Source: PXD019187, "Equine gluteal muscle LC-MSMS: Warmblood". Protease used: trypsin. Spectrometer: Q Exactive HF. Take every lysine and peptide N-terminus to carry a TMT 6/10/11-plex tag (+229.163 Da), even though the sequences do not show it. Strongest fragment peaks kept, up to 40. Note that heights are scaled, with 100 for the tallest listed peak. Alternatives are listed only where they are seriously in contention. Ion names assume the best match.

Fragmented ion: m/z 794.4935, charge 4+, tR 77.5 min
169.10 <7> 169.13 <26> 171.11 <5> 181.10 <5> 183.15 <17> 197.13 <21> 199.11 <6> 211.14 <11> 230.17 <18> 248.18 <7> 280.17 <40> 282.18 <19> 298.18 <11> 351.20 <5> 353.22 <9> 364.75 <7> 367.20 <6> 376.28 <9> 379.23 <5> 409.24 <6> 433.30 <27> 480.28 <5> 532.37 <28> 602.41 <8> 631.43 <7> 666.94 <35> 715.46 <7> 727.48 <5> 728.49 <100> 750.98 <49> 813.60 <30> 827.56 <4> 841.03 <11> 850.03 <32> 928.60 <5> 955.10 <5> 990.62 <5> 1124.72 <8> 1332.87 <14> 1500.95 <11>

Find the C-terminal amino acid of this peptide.
K (lysine).

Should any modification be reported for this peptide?
No modification to report.

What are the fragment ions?
y1 +K = 376.28, y2 +G = 433.30, y3 +V = 532.37, y4 +V = 631.43, y5 +P = 728.49, y5++ = 364.75, y6 +V = 827.56, y7 +T = 928.60, y9 +PV = 1124.72, b3 +IIK = 813.60, b7++ = 602.41, b8 +E = 1332.87, b8++ = 666.94, b9++ +P = 715.46, b10 +A = 1500.95, b10++ = 750.98, b12++ +PT = 850.03, b14++ +PI = 955.10, b15++ +A = 990.62, b12-H2O++ = 841.03, int PA = 169.10, int PV-CO = 169.13, int PT-CO = 171.11, int PT-H2O = 181.10, int PI-CO = 183.15, int PV = 197.13, int PT = 199.11, int PI = 211.14, int PVT-H2O = 280.17, int PIA = 282.18, int PVT = 298.18, int PIAA = 353.22, int PAPT = 367.20, int PTPI = 409.24, int PTPIA = 480.28, intact tag = 230.17

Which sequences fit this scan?
* IIKPPPVEPAPTPIAAPVTVPVVGK	0.99

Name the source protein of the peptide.
Titin (TTN, A0A5F5PKC5), residues 11921 to 11945.

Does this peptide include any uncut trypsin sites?
None were missed.

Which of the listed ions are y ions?
y1, y2, y3, y4, y5, y6, y7 and y9.